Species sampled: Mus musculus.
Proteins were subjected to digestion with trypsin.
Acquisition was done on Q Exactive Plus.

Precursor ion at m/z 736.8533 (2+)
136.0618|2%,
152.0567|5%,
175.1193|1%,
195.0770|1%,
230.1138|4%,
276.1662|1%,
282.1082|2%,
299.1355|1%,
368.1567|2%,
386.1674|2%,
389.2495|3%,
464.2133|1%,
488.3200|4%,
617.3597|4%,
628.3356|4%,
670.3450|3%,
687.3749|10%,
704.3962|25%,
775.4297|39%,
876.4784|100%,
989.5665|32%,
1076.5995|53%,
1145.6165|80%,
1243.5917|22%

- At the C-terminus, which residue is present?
  Arginine, i.e. R.

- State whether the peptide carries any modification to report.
  Reportable modification: yes; phosphorylation on S3.

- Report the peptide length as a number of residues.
  It has 13 residues.

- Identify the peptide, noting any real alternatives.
  1) TQS[Phospho]SLTASEVLTR	0.90
2) TQSS[Phospho]LTASEVLTR	0.10

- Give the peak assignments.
  876.4784 (y8); 1145.6165 (y11-H3PO4); 1076.5995 (y10); 775.4297 (y7); 989.5665 (y9); 704.3962 (y6); 1243.5917 (y11); 687.3749 (y6-NH3); 617.3597 (y5); 230.1138 (b2); 488.3200 (y4); 389.2495 (y3); 386.1674 (b4-H3PO4); 276.1662 (y2); 299.1355 (b3-H3PO4); 175.1193 (y1)

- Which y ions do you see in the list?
  y1, y2, y3, y4, y5, y6, y7, y8, y9, y10 and y11.

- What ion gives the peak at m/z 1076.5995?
  The peak at m/z 1076.5995 belongs to y10, i.e. the last 10 residues (SLTASEVLTR), charge 1+.